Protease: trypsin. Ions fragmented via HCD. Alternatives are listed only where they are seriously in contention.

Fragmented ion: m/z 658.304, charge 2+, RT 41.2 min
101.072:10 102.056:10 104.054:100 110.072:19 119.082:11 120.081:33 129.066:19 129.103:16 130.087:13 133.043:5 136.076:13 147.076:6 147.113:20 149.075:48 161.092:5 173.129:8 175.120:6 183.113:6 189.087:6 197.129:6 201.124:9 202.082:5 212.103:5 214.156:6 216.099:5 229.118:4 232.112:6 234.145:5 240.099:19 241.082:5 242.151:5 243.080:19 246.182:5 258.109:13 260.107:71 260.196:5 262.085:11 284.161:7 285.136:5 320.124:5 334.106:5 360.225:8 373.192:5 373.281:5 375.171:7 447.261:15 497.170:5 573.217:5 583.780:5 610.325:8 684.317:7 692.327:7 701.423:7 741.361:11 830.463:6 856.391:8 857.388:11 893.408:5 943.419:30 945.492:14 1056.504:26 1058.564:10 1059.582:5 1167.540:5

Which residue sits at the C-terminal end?
K (lysine).

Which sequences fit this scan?
MQISDMYSNVK (prob. 99%)

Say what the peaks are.
M immonium: 104.054
b2: 260.107
y8: 943.419
y9: 1056.504
y1: 147.113
b2-NH3: 243.080
y1-H2O: 129.103
y4: 447.261
y1-NH3: 130.087
Y immonium: 136.076
y6: 741.361
Q immonium: 101.072
int. IS: 201.124
y5: 610.325
y3: 360.225
y7: 856.391
int. IS-CO: 173.129
int. QI-CO: 214.156
a2: 232.112
int. IS-H2O: 183.113
y2: 246.182
int. SDM: 334.106
y10-H2O^2+: 583.780
b3: 373.192
int. SDMY: 497.170
int. QI: 242.151
y10-NH3: 1167.540
int. SN: 202.082
Probably mixed in: EQIDEAQELLK [z=2] - b2 258.109, y2 260.196, y3 373.281, y6 701.423, y7 830.463, y8 945.492